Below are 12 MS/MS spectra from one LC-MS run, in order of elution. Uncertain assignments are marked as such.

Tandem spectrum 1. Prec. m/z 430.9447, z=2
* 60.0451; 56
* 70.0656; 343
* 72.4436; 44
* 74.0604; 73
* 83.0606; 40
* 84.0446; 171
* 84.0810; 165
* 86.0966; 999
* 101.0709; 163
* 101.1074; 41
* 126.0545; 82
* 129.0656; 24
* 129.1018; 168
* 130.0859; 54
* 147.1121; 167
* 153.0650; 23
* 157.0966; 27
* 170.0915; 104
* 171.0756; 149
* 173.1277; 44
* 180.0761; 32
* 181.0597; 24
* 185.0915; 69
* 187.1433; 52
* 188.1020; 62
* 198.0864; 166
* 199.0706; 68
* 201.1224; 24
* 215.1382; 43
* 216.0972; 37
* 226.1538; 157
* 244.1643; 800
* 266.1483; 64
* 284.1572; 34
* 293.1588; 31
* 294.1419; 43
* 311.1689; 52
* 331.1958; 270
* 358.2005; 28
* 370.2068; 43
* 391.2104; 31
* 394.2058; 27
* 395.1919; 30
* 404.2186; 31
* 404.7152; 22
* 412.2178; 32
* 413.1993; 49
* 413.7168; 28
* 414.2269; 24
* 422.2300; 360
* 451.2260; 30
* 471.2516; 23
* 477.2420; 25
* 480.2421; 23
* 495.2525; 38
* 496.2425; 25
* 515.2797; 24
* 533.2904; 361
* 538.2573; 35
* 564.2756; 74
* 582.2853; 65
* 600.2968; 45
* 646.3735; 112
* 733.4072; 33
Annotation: none
Peptide: unknown

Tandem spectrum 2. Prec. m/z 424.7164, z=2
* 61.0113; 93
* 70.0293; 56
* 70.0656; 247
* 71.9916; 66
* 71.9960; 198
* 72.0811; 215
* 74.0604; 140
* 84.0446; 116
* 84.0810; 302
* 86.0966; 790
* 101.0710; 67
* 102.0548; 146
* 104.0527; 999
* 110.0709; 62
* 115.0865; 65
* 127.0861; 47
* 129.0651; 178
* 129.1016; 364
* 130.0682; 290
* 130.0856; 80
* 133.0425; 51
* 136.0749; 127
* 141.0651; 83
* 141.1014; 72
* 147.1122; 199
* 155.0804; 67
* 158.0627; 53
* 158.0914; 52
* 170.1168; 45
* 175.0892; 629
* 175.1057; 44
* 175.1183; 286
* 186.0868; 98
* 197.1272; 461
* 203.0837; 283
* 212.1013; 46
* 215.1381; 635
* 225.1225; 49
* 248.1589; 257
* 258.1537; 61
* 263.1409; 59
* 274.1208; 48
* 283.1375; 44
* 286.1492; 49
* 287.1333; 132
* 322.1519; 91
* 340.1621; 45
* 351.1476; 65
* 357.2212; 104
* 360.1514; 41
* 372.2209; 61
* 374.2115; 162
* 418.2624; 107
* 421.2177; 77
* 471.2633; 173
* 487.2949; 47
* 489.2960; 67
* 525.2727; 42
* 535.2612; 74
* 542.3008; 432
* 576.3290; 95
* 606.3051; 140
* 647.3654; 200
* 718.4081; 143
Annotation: {"imm. V": 72.0811, "imm. E-H2O": 84.0446, "imm. L/I": 86.0966, "a1": 102.0548, "imm. M": 104.0527, "y1-NH3": 158.0914, "y1": 175.1183, "a2": 215.1381, "b2-H2O": 225.1225, "y2-CH4SO": 258.1537, "y2": 322.1519, "y3-CH4SO": 357.2212, "y3": 421.2177, "y4-CH4SO": 471.2633, "y4": 535.2612, "y5-CH4SO": 542.3008, "y5": 606.3051}
Peptide: EIANVM[Oxidation]R [0.90]
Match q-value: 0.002
Source protein: Lon protease (lon, A0A0K2GGH6)
Position in protein: 560-566
Order taken from the database: E1-I2
Likely also present: MAASAGITK (2+, m/z 425.23): y1 147.1122, b2 203.0837, y2 248.1589, b3 274.1208, y4 418.2624, y5 489.2960, y6 576.3290, y7 647.3654, y8 718.4081

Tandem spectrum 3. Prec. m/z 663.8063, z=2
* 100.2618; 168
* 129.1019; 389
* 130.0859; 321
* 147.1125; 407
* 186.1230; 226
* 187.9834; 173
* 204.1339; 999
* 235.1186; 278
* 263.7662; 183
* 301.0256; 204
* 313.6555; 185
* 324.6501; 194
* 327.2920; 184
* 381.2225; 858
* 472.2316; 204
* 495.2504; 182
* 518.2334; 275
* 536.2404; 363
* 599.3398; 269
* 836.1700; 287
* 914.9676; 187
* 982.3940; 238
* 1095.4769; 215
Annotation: none
Peptide: not identified

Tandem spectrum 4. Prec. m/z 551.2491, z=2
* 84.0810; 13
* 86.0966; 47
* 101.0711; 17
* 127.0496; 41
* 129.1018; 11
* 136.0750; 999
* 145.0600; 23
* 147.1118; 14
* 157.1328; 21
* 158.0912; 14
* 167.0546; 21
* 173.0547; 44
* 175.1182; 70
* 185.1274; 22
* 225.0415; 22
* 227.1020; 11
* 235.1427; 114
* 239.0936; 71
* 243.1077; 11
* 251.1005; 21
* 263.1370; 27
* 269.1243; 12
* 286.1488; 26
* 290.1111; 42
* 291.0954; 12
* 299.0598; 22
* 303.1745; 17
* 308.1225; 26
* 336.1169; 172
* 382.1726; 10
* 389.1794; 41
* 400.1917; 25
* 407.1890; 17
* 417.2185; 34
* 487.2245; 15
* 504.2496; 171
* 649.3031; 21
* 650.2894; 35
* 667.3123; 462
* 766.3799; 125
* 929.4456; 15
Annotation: none
Peptide: unknown

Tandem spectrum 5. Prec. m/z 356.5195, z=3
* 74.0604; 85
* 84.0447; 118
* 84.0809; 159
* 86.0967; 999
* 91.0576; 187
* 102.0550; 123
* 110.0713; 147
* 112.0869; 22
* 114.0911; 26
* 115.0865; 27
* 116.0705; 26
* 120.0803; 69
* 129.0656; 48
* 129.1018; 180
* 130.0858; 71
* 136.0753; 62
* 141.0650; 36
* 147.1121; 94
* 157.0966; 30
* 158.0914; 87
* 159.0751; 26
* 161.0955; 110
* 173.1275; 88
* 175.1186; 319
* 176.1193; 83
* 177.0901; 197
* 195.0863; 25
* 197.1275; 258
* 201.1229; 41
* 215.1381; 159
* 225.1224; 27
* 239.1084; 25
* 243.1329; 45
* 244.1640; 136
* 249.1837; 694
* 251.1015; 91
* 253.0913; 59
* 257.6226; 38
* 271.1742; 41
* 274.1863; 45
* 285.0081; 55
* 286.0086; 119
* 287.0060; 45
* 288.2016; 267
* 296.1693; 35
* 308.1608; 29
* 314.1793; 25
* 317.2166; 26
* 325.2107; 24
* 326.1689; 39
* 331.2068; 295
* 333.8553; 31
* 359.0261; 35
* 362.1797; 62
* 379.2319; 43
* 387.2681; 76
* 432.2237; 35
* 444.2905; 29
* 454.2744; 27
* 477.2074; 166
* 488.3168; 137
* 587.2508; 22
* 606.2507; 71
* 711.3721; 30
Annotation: {"imm. E-H2O": 84.0447, "imm. L/I": 86.0967, "a1": 102.0550, "imm. H": 110.0713, "imm. R-NH3": 112.0869, "y1-NH3": 158.0914, "y1": 175.1186, "a2": 215.1381, "b2-H2O": 225.1224, "b4-H2O++": 239.1084, "b2": 243.1329, "y2": 274.1863, "y3-NH3": 314.1793, "y3": 331.2068, "b3-H2O": 362.1797, "y4": 444.2905, "b4-H2O": 477.2074, "b5-H2O": 606.2507}
Peptide: ELHDELGVR [0.90]
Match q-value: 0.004
Source protein: Nitrogen regulation protein B (NITMOv2_3971, A0A0K2GHC1)
Position in protein: 447-455
Order taken from the database: E1-L2, H3-E5

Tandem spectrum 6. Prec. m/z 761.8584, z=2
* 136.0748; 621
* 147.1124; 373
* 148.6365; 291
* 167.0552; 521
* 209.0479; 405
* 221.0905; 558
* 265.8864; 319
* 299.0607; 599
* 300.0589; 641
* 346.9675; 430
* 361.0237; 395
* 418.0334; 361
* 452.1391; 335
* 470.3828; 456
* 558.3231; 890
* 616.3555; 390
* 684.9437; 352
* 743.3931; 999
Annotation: none
Peptide: unassigned

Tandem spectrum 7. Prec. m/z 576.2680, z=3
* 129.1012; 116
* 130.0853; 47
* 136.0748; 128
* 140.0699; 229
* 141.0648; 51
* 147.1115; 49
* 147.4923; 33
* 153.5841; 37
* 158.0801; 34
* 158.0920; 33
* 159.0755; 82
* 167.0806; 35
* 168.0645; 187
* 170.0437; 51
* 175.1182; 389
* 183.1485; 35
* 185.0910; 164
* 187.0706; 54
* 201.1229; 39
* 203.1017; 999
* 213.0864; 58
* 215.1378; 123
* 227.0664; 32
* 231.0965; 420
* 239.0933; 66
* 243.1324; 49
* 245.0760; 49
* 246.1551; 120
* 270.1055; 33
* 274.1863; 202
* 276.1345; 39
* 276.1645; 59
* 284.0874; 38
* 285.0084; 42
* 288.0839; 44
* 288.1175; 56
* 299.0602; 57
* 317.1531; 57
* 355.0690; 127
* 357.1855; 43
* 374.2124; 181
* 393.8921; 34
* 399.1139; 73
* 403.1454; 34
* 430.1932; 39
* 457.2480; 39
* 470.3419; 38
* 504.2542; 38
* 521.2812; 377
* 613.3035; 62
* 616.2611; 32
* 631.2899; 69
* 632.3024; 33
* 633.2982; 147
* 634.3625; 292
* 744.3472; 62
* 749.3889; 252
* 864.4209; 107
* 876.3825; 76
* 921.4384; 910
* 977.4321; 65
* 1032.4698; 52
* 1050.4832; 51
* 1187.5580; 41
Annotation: none
Peptide: no confident match
Several fragments fit a peptide of similar m/z: TEGDDLFQAR (2+, m/z 576.27): y1 175.1182, b2 231.0965, y2 246.1551, b3 288.1175, y3 374.2124, b4 403.1454, y4 521.2812, y5 634.3625, y6 749.3889, y7 864.4209, y8 921.4384, y9 1050.4832

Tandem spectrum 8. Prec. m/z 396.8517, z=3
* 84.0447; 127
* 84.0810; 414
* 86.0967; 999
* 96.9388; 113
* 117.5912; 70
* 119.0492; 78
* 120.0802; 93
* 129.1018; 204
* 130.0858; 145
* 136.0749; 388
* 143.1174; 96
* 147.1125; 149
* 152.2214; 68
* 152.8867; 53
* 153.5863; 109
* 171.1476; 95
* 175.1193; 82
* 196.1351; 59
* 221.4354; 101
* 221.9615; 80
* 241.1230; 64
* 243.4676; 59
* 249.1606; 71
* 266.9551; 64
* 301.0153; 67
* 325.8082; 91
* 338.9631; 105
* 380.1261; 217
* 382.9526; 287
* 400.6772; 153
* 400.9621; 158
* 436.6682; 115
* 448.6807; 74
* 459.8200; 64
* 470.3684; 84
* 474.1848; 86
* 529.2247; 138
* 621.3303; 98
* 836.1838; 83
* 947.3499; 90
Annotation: none
Peptide: no confident match

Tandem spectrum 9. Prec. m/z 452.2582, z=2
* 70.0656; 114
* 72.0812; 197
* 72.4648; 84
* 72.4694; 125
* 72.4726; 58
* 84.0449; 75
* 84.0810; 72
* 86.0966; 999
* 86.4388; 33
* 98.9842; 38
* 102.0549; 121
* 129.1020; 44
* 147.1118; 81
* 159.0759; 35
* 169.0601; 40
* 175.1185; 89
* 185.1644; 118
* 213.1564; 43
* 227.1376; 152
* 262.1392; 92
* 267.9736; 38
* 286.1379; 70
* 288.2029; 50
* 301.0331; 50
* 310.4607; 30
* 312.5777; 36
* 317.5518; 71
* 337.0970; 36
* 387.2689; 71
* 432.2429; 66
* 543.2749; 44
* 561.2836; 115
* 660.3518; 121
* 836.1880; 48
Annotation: none
Peptide: none found

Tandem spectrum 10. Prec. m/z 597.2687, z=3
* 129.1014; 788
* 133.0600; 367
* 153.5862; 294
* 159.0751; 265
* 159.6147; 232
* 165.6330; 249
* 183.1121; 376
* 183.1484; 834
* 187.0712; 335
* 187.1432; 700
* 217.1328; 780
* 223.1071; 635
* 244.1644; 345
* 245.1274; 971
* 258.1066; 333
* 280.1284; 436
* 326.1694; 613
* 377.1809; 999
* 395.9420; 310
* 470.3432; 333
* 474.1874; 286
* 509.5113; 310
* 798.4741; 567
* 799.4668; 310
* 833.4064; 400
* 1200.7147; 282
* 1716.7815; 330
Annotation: none
Peptide: no reliable match

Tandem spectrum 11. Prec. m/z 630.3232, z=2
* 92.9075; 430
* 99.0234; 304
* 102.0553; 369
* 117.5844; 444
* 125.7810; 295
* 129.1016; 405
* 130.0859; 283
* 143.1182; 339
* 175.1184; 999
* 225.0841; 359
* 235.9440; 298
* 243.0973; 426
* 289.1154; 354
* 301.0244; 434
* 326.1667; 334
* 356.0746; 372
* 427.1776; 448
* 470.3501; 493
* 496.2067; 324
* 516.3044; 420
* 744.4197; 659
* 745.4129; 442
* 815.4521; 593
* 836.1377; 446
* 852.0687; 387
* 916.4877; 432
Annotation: none
Peptide: none found

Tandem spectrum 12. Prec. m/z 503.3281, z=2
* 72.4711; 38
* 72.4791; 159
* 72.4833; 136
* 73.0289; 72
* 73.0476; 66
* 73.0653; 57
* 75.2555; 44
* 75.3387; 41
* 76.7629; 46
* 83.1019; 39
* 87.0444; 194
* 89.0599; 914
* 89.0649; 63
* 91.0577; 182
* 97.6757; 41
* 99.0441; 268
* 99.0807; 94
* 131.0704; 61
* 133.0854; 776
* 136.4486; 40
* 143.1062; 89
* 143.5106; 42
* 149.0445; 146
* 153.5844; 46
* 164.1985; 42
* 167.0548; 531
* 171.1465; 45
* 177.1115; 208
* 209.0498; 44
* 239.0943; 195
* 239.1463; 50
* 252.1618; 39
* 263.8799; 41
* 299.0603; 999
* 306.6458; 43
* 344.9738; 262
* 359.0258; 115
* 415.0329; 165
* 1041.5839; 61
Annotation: none
Peptide: unknown

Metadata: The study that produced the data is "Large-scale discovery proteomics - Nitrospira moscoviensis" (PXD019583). Material from Nitrospira moscoviensis was analysed. Conditions of this sample: run type: fraction series; strain: M-1; genome: NZ_CP011801.1; material: cells; medium: NOB mineral salts medium with nitrite; setting: membrane bioreactor, steady state; extract: soluble protein fraction, high pH reversed-phase fractionated; fraction: high pH fraction 2. The peptides result from digestion with trypsin. Data were collected on Q Exactive.